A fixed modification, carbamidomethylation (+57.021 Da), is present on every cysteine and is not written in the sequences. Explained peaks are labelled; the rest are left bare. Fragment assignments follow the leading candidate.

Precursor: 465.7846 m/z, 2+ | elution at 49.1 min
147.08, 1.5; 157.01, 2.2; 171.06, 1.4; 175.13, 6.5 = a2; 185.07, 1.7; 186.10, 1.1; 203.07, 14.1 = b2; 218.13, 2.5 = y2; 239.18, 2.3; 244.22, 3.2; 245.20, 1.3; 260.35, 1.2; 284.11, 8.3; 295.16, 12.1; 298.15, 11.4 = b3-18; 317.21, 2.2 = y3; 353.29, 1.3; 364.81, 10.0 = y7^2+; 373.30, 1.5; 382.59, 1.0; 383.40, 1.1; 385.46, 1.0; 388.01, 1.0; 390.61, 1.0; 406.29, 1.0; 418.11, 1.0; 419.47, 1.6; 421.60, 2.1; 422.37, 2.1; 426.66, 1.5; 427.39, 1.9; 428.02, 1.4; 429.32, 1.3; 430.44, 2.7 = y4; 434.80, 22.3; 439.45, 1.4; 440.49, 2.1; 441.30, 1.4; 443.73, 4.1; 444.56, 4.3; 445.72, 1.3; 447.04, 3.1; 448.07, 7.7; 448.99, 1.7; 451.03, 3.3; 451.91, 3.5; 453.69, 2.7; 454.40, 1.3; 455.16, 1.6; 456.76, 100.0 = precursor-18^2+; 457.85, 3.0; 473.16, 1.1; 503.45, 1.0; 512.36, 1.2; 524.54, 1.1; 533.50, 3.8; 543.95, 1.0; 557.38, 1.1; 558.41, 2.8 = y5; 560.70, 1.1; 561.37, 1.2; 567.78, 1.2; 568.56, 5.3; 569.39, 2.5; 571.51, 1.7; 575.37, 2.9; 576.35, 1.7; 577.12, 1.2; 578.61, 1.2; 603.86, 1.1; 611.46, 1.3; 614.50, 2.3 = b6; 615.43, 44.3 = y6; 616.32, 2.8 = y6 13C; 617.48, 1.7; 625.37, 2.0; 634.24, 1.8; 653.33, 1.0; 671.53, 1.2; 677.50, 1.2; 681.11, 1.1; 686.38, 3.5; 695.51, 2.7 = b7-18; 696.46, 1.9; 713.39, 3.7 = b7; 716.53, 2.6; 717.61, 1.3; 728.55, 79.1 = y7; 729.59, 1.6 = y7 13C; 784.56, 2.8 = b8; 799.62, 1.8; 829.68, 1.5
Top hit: TTIGQLVAK
Confidence in the match: near certain
Elemental formula: C41H75N11O13; Calculated monoisotopic mass: 929.5546 Da; Share of listed intensity explained: 62%; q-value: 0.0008; Protein's organism: Bacillus subtilis

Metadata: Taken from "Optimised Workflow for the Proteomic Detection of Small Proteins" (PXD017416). Sampled organism(s): Bacillus subtilis subsp. subtilis str. 168. Conditions of this sample: strain: 168 trp+; material: cells; extract: Lys-C digest; method: LTQ Orbitrap Elite, CID. Acquired with CID fragmentation. Fragments were measured at unit resolution, so match them within 0.5 m/z.